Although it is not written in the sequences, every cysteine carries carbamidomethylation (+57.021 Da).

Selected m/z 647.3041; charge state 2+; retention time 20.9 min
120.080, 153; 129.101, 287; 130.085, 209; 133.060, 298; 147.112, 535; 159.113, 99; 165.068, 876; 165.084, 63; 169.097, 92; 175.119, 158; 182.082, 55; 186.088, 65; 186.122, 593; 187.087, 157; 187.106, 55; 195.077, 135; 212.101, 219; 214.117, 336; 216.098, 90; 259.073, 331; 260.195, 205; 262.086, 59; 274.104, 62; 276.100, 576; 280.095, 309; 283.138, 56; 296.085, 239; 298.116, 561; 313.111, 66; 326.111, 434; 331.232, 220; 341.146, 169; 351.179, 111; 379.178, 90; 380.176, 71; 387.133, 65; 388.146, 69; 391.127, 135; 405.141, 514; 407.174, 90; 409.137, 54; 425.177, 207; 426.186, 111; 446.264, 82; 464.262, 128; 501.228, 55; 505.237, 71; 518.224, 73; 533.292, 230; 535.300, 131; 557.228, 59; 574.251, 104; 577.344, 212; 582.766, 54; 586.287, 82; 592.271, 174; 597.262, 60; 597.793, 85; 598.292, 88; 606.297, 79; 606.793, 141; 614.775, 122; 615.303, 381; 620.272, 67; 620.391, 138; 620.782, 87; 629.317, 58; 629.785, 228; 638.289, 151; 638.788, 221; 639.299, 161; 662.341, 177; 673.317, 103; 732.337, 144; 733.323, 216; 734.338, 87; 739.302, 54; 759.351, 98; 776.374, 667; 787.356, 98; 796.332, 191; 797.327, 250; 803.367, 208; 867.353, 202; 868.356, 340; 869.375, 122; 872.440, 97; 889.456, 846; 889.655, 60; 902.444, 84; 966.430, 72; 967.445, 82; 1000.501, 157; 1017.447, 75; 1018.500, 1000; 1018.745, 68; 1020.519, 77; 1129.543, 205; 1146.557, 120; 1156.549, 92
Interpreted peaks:
147.112  y1 +K
260.195  y2 +L
331.232  y3 +A
446.264  y4 +D
533.292  y5 +S
776.374  y7 +NE
889.456  y8 +L
1018.500  y9 +E
1146.557  y10 +Q
276.100  b2 +M(+15.99)Q
405.141  b3 +E
518.224  b4 +L
129.101  y1-H2O
130.085  y1-NH3
759.351  y7-NH3
380.176  y7-NH3 2+
872.440  y8-NH3
212.101  b2-CH4SO
259.073  b2-NH3
341.146  b3-CH4SO
387.133  b3-H2O
615.303  precursor-CH4SO 2+
638.289  precursor-H2O 2+
638.788  precursor-NH3 2+
274.104  int(SDA)
Peptide matches: {"M(+15.99)QELNESDALK": 0.99}
Chemical formula: C52H88N14O22S
Bond coverage: 9 of 10
Protein match: Probable mitochondrial import inner membrane translocase subunit tin-44 (tin-44, O02161)
Location: 67-77
Protein's organism: Caenorhabditis elegans
Precursor neutral mass: 1292.594 Da
Order not shown by the fragments: N5-E6

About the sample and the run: The sample is from Caenorhabditis elegans. Sample conditions: material: embryos; treatment: heat stress (26 °C); extract: GFP-Trap immunoprecipitation. Digestion was done with trypsin. Tandem mass spectra were obtained on Orbitrap Exploris 480 by means of HCD fragmentation.